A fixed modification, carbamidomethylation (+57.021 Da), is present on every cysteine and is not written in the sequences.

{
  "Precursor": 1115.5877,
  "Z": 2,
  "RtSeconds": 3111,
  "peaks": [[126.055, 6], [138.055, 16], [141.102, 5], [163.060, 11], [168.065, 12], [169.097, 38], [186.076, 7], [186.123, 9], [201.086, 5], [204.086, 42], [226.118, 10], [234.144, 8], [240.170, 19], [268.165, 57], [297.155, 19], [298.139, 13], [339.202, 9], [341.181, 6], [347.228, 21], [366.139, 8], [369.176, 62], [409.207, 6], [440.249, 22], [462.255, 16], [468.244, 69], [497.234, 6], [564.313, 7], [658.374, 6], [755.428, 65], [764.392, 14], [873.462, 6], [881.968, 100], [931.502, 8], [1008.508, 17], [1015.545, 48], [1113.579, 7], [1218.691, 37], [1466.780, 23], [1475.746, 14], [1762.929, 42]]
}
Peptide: AEPAVPQAPQKTQEPPVDLSK (firm)
Modified residues: none | Calculated monoisotopic mass: 2229.1641 Da | Share of listed intensity explained: 78% | From protein: Myosin light chain 6B (MYL6B, P14649) | Residues: 36-56 | Neutral mass: 2229.161 Da | Order not shown by the fragments: A1-E2, P6-A8, P9-K11, T12-E14, P16-V17, S20-K21
Peak assignments: {"y16^2": 881.968, "b5": 468.244, "y7": 755.428, "b4": 369.176, "int. PAV": 268.165, "y19^2": 1015.545, "y16": 1762.929, "int. PA": 169.097, "y13": 1466.780, "a5": 440.249, "y3": 347.228, "int. PQA": 297.155, "y4": 462.255, "b8": 764.392, "b14": 1475.746, "b3": 298.139, "int. PQ": 226.118, "y17^2": 931.502, "y2": 234.144, "int. PAVPQA": 564.313, "y10": 1113.579, "y6": 658.374, "y16-NH3^2": 873.462, "int. PPVD": 409.207, "a4": 341.181, "int. PA-CO": 141.102, "b2": 201.086}

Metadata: Organism: Homo sapiens. Peptides were produced with trypsin as the protease. Fragmentation by HCD.